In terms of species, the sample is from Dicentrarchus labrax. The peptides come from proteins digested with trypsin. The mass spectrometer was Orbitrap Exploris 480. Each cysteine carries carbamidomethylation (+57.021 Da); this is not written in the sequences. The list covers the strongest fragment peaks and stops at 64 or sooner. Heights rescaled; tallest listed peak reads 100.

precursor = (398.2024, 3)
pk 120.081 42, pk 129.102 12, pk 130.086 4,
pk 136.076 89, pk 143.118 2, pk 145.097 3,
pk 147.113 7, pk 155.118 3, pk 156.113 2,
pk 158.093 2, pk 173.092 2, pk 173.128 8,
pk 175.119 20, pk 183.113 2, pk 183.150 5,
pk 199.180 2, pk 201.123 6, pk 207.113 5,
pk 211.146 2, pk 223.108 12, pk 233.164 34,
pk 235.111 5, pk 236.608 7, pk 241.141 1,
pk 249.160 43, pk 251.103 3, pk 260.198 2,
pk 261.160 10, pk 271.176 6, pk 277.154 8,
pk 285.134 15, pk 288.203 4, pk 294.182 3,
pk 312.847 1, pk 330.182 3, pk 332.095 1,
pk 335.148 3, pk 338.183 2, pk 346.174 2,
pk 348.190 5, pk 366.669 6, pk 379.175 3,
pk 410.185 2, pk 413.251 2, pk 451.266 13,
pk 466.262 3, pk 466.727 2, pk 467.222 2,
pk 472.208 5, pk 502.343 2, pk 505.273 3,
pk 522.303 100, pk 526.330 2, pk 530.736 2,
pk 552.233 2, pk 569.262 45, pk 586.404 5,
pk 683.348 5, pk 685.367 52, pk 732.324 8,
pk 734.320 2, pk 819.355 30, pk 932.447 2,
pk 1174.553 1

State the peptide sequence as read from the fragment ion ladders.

From precursor m/z 398.2024 and charge 3+, the neutral mass comes to 1191.585 Da.

The y series goes from the C-terminus, and its starting value is water plus a proton (19.018):
y1 175.119: +156.101 = R
y2 335.148: +160.029 = C(+57.02)
y3 472.208: +137.060 = H
y4 569.262: +97.054 = P
y5 732.324: +163.062 = Y
y6 819.355: +87.031 = S
y7 932.447: +113.092 = L/I
Subtracting the last y ion from MH+: 260.15 = a gap that fits F + L/I (order open)

From these steps alone: {260.15}LSYPHCR. Any L could be I.

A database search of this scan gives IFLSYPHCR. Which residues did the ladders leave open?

260.15 Da is IF, whose residues add up to 260.152.
Total: 1191.586 Da calculated, 1191.585 Da from the precursor.

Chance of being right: 0.99
Labelled peaks:
175.119  y1 +R
335.148  y2 +C
472.208  y3 +H
236.608  y3²⁺
569.262  y4 +P
285.134  y4²⁺
732.324  y5 +Y
366.669  y5²⁺
819.355  y6 +S
410.185  y6²⁺
932.447  y7 +L
466.727  y7²⁺
261.160  b2 +IF
158.093  y1-NH3
552.233  y4-NH3
233.164  a2
173.128  internal LS-CO
183.113  internal LS-H2O
201.123  internal LS
223.108  internal SY-CO
251.103  internal SY
330.182  internal FLS-H2O
348.190  internal FLS
120.081  F immonium
136.076  Y immonium